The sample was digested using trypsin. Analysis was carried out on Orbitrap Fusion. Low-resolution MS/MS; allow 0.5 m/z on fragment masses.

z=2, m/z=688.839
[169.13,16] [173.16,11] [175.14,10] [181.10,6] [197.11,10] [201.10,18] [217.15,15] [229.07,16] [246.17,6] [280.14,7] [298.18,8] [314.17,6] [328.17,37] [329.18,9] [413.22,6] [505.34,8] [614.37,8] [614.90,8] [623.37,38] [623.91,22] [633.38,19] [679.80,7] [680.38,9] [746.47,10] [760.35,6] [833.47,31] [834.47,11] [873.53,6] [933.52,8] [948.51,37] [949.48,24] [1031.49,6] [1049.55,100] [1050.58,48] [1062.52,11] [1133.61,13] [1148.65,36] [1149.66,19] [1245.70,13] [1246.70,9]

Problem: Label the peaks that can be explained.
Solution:
y1 +R: 175.14
y2 +A: 246.17
y4 +C(cam)V: 505.34
y5 +Q: 633.38
y6 +I: 746.47
y7 +S: 833.47
y8 +D: 948.51
y9 +T: 1049.55
y10 +V: 1148.65
y11 +P: 1245.70
y11++: 623.37
b2 +MP: 229.07
b3 +V: 328.17
y9-H2O: 1031.49
a2: 201.10
precursor-H2O++: 679.80
y7 isotope: 834.47
y8 isotope: 949.48
y9 isotope: 1050.58
y10 isotope: 1149.66
y11 isotope: 1246.70

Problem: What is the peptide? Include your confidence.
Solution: MPVTDSIQC(cam)VAR
Chance of being right: 0.99

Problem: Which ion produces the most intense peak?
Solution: The annotation at m/z 1049.55 is y9, which stands for the last 9 residues (TDSIQCVAR), charge 1+.

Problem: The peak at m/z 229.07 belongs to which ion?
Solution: Peak at m/z 229.07, assigned b2: the first 2 residues (MP), charge 1+.

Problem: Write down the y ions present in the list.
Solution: y1, y2, y4, y5, y6, y7, y8, y9, y10 and y11.

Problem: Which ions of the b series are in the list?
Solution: b2 and b3.